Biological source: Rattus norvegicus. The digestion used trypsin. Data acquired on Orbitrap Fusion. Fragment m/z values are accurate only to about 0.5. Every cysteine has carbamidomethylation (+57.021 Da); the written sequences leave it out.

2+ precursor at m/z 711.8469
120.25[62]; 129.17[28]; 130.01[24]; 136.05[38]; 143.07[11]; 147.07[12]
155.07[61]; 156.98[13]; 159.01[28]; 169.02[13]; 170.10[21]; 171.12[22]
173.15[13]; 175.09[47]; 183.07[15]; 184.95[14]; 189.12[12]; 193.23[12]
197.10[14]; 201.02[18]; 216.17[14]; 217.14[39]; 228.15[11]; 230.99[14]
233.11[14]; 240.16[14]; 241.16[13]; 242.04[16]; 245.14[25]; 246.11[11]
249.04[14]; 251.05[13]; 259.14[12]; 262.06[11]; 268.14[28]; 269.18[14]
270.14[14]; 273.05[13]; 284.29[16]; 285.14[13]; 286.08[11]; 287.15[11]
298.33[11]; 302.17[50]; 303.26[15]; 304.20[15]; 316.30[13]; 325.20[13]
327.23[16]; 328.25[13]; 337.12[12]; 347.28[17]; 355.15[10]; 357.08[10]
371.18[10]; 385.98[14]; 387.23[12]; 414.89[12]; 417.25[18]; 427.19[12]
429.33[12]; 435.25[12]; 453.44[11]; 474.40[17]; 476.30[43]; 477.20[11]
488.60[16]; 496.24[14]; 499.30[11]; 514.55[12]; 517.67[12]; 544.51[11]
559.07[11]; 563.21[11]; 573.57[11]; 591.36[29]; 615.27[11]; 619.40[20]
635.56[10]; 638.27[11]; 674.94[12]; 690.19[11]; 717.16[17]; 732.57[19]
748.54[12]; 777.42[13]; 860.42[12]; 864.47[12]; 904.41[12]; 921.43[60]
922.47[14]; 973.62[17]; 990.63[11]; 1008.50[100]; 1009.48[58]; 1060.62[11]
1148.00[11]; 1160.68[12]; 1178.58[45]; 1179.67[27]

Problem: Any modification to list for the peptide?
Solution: No, none.

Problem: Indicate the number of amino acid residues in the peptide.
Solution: Number of residues: 14.

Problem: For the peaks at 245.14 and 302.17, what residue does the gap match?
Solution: The observed gap, 57.03, agrees with the residue mass of glycine (G), 57.02.

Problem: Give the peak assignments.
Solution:
175.09 → y1
262.06 → y2
476.30 → y4
591.36 → y5
777.42 → y7
864.47 → y8
921.43 → y9
1008.50 → y10
1178.58 → y12
245.14 → b2
302.17 → b3
904.41 → y9-17
217.14 → a2
387.23 → a4
477.20 → y4 iso1
922.47 → y9 iso1
1009.48 → y10 iso1
1179.67 → y12 iso1

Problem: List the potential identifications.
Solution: FPGLSGSADDTLSR (99%)

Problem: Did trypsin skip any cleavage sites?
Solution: No.